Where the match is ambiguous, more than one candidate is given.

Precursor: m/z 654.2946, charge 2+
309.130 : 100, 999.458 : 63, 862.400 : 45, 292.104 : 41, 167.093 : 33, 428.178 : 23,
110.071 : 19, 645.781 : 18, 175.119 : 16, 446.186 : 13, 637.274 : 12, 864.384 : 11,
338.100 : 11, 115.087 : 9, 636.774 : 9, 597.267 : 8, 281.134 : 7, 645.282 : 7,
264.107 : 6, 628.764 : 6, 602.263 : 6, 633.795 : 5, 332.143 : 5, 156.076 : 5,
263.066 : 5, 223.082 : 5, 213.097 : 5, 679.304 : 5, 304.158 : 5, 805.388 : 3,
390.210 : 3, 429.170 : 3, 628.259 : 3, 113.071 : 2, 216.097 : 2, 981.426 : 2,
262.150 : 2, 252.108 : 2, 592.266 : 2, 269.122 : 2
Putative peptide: NH(+57.02)HGSAQEQSR - probable; alternatively (+57.02)-NHHGSAQEQSR - outside chance
Modifications: carbamidomethylation on H2; Error: -1.2 ppm; Protein match: Filaggrin (FLG, P20930); Protein's organism: Homo sapiens; Residues the ladder does not order: S5-E8
Peaks accounted for, assuming the first: 309.130 = b2, 999.458 = y9, 862.400 = y8, 292.104 = b2-NH3, 428.178 = b3-H2O, 110.071 = Imm-H, 645.781 = precursor-NH3++, 175.119 = y1, 446.186 = b3, 597.267 = y10++, 281.134 = a2, 645.282 = precursor-H2O++, 332.143 = internal H(+57.02)H, 805.388 = y7, 390.210 = y3, 429.170 = b3-NH3, 216.097 = internal QS, 262.150 = y2

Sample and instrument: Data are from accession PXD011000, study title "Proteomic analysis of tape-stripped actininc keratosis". This one is from Homo sapiens. Sample conditions: material: skin stratum corneum (tape strip); clinical group: normal skin. Peptides were generated by digestion with trypsin. The instrument in this experiment was Q Exactive; ions were fragmented by HCD.